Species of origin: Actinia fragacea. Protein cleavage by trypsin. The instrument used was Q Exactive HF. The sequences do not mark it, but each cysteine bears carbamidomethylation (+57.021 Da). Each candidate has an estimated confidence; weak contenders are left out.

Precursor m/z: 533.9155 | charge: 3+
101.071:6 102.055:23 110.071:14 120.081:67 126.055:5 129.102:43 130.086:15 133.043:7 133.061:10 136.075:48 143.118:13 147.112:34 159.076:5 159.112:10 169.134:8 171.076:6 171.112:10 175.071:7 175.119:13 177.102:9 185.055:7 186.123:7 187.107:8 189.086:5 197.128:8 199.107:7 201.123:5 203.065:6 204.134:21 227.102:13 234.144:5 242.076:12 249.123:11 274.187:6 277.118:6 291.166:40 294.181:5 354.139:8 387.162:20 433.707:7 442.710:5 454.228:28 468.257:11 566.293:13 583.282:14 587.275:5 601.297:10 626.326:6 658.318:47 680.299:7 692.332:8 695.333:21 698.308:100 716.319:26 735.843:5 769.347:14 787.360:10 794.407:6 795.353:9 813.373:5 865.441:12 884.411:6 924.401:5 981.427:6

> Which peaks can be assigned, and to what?
- b6-H2O, 698.308
- imm(F), 120.081
- imm(Y), 136.075
- y6, 658.318
- y1-H2O, 129.102
- y3, 291.166
- y1, 147.112
- y4, 454.228
- b6, 716.319
- a1, 102.055
- y2, 204.134
- RDD internal, 387.162
- y1-NH3, 130.086
- b5-H2O, 583.282
- y7-H2O, 769.347
- PE internal, 227.102
- b4-H2O, 468.257
- b5, 601.297
- y7, 787.360
- y12^2, 692.332
- y2-NH3, 187.107
- PE-CO internal, 199.107
- y2-H2O, 186.123
- y8-H2O^2, 433.707
- b9-H2O, 981.427
- y8, 884.411
- y13^2, 735.843
- b8-H2O, 924.401
- SI internal, 201.123
- a2, 189.086
- y8^2, 442.710
- b7, 813.373

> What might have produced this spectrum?
ESIRDDPEGFYSGK, secure

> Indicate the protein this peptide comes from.
Glutathione hydrolase 1 proenzyme-like (LOC116287880, A0A6P8H4U7, Actinia tenebrosa), residues 263 to 276.

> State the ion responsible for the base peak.
The signal at m/z 698.308 corresponds to b6-H2O, namely the first 6 residues (ESIRDD), charge 1+ after loss of water.